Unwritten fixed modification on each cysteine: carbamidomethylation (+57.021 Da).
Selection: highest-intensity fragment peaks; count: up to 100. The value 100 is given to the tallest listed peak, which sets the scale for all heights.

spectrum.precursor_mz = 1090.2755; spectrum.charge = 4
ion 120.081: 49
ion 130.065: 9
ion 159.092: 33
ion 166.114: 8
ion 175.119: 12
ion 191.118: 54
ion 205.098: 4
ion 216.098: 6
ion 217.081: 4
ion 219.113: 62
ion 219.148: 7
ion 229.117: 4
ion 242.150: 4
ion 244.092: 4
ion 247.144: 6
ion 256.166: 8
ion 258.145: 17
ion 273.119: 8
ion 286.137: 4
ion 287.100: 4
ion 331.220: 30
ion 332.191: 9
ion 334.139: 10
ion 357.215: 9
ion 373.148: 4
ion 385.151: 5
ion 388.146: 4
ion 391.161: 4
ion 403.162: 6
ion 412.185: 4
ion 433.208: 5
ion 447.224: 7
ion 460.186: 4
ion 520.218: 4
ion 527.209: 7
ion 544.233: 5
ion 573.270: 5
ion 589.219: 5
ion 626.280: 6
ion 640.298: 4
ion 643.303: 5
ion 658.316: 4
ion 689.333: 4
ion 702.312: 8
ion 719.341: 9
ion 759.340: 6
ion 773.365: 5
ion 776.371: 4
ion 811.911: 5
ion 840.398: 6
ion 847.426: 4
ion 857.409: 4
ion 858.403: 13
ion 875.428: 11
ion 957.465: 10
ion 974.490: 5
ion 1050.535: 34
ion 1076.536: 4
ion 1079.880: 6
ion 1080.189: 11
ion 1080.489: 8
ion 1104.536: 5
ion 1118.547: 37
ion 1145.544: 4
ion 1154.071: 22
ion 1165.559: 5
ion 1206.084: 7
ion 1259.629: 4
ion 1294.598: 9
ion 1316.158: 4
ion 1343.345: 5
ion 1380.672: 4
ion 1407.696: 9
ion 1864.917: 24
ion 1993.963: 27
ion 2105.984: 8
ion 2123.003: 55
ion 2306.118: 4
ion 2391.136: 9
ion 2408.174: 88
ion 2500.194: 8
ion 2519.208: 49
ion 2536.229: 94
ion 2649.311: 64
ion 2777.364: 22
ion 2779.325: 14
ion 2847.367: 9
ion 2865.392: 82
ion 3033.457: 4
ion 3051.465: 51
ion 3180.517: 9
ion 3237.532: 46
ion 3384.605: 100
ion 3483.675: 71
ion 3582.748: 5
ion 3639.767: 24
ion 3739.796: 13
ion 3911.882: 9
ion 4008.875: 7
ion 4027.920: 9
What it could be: {"AFIN(deam)GNTGVVFGEWSEIQTAIEENQSKIEDYVVENDRR": 0.98}
Molecular formula: C190H289N51O67 | Precursor mass error: -1.1 ppm | Share of listed intensity explained: 87% | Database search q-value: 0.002 | Protein match: 2,3,4,5-tetrahydropyridine-2,6-dicarboxylate N-acetyltransferase (dapH, O34981) | Protein's organism: Bacillus subtilis | Observed mass: 4357.073 Da | Stretches of unproven order: A1-F2, I3-N4, G5-T7, S15-E16, I21-E22, N24-Q25, S26-K27, Y31-V33, E34-D36
Peak labels: [(175.119, "y1"), (331.220, "y2"), (166.114, "y2²⁺"), (689.333, "y5"), (1050.535, "y8"), (1165.559, "y9"), (1294.598, "y10"), (1407.696, "y11"), (811.911, "y13²⁺"), (1864.917, "y15"), (1993.963, "y16"), (1118.547, "y18²⁺"), (1154.071, "y19²⁺"), (2408.174, "y20"), (2536.229, "y21"), (2649.311, "y22"), (2865.392, "y24"), (3051.465, "y25"), (3180.517, "y26"), (3237.532, "y27"), (3384.605, "y28"), (3483.675, "y29"), (3582.748, "y30"), (3639.767, "y31"), (3911.882, "y34"), (1380.672, "y36³⁺"), (219.113, "b2"), (447.224, "b4"), (719.341, "b7"), (875.428, "b9"), (974.490, "b10"), (2123.003, "b20"), (1145.544, "y19-NH3²⁺"), (2391.136, "y20-NH3"), (2519.208, "y21-NH3"), (1316.158, "y22-H2O²⁺"), (2847.367, "y24-H2O"), (3033.457, "y25-H2O"), (4008.875, "y35-H2O"), (702.312, "b7-NH3"), (759.340, "b8-NH3"), (857.409, "b9-H2O"), (858.403, "b9-NH3"), (957.465, "b10-NH3"), (1104.536, "b11-NH3"), (2105.984, "b20-NH3"), (191.118, "a2"), (205.098, "internal FG"), (216.098, "internal NT"), (217.081, "internal SE"), (219.148, "internal VF-CO"), (229.117, "internal IN(deam)"), (242.150, "internal IQ"), (244.092, "internal EN"), (247.144, "internal VF"), (256.166, "internal GVV"), (258.145, "internal TGV"), (273.119, "internal GNT"), (287.100, "internal N(deam)GN"), (334.139, "internal FGE"), (357.215, "internal TGVV"), (385.151, "internal EWS-H2O"), (388.146, "internal N(deam)GNT"), (403.162, "internal EWS"), (433.208, "internal FIN(deam)G"), (460.186, "internal GEWS"), (520.218, "internal FGEW"), (120.081, "F immonium"), (159.092, "W immonium")]

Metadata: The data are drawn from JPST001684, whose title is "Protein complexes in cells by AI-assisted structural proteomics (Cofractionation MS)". The sample under study is from Bacillus subtilis subsp. subtilis str. 168. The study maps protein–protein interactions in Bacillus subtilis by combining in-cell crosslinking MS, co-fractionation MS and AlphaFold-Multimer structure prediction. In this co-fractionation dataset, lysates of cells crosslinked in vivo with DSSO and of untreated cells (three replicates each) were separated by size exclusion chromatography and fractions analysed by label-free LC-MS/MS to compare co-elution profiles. Sample details: strain: 168. Enzymatic digestion was performed using trypsin. Tandem mass spectra were obtained on Q Exactive.